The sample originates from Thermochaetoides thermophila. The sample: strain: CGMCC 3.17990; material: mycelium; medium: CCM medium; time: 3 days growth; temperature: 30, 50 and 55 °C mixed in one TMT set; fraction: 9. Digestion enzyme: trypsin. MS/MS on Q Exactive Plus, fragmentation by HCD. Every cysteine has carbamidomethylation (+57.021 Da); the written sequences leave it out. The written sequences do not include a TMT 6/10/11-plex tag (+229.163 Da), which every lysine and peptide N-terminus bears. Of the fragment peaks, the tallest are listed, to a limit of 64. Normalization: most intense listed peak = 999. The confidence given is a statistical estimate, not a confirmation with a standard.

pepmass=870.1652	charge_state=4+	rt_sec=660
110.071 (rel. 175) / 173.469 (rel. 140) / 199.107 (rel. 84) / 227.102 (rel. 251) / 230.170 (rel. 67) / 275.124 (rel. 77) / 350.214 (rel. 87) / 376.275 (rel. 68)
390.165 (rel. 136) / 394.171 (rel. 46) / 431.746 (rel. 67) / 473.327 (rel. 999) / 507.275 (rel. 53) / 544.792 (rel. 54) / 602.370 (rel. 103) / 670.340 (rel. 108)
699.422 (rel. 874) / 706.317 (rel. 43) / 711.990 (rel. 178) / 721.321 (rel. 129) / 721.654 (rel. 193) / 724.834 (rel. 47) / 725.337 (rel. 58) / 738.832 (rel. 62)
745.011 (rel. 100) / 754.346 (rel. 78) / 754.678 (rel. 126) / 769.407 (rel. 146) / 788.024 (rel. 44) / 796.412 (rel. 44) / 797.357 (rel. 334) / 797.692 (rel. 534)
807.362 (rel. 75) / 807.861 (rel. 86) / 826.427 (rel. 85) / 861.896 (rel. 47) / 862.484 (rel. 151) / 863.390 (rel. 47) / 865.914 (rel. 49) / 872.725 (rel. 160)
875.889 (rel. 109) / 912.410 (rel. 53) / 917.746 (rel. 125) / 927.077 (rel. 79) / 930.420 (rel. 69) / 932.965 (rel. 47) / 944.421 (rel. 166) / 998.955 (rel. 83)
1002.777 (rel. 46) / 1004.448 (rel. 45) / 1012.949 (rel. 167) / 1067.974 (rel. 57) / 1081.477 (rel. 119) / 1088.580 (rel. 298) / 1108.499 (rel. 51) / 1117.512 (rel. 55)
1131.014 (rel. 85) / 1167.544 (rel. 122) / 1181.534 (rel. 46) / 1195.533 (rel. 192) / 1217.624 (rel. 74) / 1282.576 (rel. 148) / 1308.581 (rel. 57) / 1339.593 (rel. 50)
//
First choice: YNYVGPEDDGHHHHHHVEPEYPEPK
Confidence: firm
Alternatives: -
Modified residues: only the fixed ones
Monoisotopic mass: 3476.6328 Da
Share of listed intensity explained: 83%
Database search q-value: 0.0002
Source protein: Cytochrome c oxidase subunit 4, mitochondrial (CTHT_0072400, G0SFW7)
Position in protein: 149-173
Measured neutral mass: 3476.632 Da
Peak labels: 376.275 -> y1, 473.327 -> y2, 602.370 -> y3, 699.422 -> y4, 350.214 -> y4++, 862.484 -> y5, 431.746 -> y5++, 1088.580 -> y7, 544.792 -> y7++, 1217.624 -> y8, 932.965 -> y13++, 507.275 -> b2, 670.340 -> b3, 769.407 -> b4, 826.427 -> b5, 1167.544 -> b8, 1282.576 -> b9, 1339.593 -> b10, 738.832 -> b11++, 807.362 -> b12++, 875.889 -> b13++, 944.421 -> b14++, 1012.949 -> b15++, 1081.477 -> b16++, 721.321 -> b16+++, 1131.014 -> b17++, 754.346 -> b17+++, 1195.533 -> b18++, 797.357 -> b18+++, 1308.581 -> b20++, 872.725 -> b20+++, 927.077 -> b21+++, 865.914 -> p-NH3++++, 199.107 -> int. PE-CO, 227.102 -> int. PE, 275.124 -> int. HH, 390.165 -> int. PEY, 110.071 -> H immonium, 230.170 -> cleaved tag, 721.654 -> b16+++ iso1, 754.678 -> b17+++ iso1, 797.692 -> b18+++ iso1, 807.861 -> b12++ iso1